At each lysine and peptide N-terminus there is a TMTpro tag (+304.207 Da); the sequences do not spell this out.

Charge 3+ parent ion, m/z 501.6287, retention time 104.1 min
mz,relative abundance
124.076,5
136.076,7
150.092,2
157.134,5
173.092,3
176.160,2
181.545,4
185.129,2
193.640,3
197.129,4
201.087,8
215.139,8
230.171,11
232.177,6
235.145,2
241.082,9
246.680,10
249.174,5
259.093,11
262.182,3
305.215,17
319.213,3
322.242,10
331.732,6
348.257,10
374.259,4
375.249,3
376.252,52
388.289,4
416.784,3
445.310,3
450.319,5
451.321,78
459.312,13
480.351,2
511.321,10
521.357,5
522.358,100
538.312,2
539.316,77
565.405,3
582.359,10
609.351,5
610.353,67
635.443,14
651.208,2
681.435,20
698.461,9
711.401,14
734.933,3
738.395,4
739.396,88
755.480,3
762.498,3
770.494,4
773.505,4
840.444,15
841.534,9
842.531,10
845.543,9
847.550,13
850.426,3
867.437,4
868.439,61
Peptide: AYAEELAK
Conf.: near certain
Modified residues: only the fixed ones
Bonds covered: 7 of 7
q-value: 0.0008
Observed mass: 1501.864 Da
Order not fixed by the main ion series: none
Peak identities: 136.08 is Y immonium | 157.13 is int LA-CO | 173.09 is int AE-CO | 185.13 is int LA | 201.09 is int AE | 241.08 is int EE-H2O | 259.09 is int EE | 305.22 is intact tag | 348.26 is a1 | 376.25 is b1 | 451.32 is y1 | 511.32 is a2 | 522.36 is y2 | 539.32 is b2 | 582.36 is a3 | 610.35 is b3 | 635.44 is y3 | 711.40 is a4 | 739.40 is b4 | 840.44 is a5 | 850.43 is b5-H2O | 868.44 is b5

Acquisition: Sample species: Mus musculus. Sample conditions: strain: Ts65Dn x B6C3F1 offspring; material: cerebral cortex synaptic fraction; extract: Triton-insoluble synaptic fraction. Proteolysis: trypsin. The measurements were made on Orbitrap Fusion.